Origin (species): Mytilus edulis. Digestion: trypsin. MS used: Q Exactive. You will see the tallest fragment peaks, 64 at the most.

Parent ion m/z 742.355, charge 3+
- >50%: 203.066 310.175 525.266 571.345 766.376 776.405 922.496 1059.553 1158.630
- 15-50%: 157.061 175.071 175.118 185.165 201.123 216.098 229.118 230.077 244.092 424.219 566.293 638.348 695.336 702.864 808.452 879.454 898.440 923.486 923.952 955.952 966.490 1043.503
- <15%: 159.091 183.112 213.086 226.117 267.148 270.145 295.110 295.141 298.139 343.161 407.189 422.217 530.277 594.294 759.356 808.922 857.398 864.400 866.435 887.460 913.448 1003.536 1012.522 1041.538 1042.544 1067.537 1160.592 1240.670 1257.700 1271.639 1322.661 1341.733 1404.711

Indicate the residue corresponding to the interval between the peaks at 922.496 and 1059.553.
For a gap of 137.057, the match is histidine (H), with residue mass 137.059.

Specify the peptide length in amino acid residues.
19 residues in total.

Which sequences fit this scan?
{"SDLDNEFM[+15.9949]VVHNGIITNYK": 0.99}

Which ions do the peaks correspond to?
310.175 → y2
424.219 → y3
525.266 → y4
638.348 → y5
808.452 → y7
922.496 → y8
1059.553 → y9
530.277 → y9^2+
1158.630 → y10
1257.700 → y11
1404.711 → y12
702.864 → y12^2+
776.405 → y13^2+
203.066 → b2
407.189 → y3-17
1041.538 → y9-18
1042.544 → y9-17
1240.670 → y11-17
298.139 → b3-18
175.071 → a2
201.123 → internal-DL-28
216.098 → internal-TN
229.118 → internal-DL
230.077 → internal-DN
244.092 → internal-NE
295.110 → internal-FM[+15.9949]
343.161 → internal-LDN
422.217 → internal-HNGI

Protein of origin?
glutamine--fructose-6-phosphate transaminase (isomerizing) (MEDL_32506, A0A8S3SJS4), residues 81 to 99.

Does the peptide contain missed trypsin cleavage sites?
Count: 0.